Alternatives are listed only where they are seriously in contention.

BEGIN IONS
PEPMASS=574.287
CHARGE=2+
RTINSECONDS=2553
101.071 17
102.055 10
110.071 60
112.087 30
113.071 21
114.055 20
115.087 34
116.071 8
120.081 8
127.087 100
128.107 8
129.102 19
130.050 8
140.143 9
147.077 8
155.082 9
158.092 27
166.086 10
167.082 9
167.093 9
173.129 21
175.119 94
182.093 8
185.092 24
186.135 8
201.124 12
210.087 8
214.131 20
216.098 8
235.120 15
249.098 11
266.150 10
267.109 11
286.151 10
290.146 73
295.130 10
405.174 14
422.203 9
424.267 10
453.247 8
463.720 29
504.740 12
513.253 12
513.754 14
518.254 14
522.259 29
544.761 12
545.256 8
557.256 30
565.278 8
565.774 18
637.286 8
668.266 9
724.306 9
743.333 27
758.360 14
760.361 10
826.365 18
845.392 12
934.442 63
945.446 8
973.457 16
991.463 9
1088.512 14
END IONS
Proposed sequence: [Carbamidomethyl]-RPISSC[Carbamidomethyl]SQR - leaning, 75%
Precursor neutral mass: 1146.559 Da
Annotated peaks:
- Imm-Q, 101.071
- Imm-R-NH3, 112.087
- y1-NH3, 158.092
- y1, 175.119
- a1, 186.135
- b1, 214.131
- y4-NH3(2+), 267.109
- y2-NH3, 286.151
- b3, 424.267
- p-H2O(2+), 565.278
- p-NH3(2+), 565.774
- y6, 724.306
- b6, 758.360
- b7, 845.392
- y8, 934.442
- b8, 973.457

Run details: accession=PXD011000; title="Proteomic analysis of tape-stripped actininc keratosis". The material is from Homo sapiens. Experimental condition: material: skin stratum corneum (tape strip); clinical group: normal skin. Protease: trypsin. Data were collected with HCD fragmentation on Q Exactive.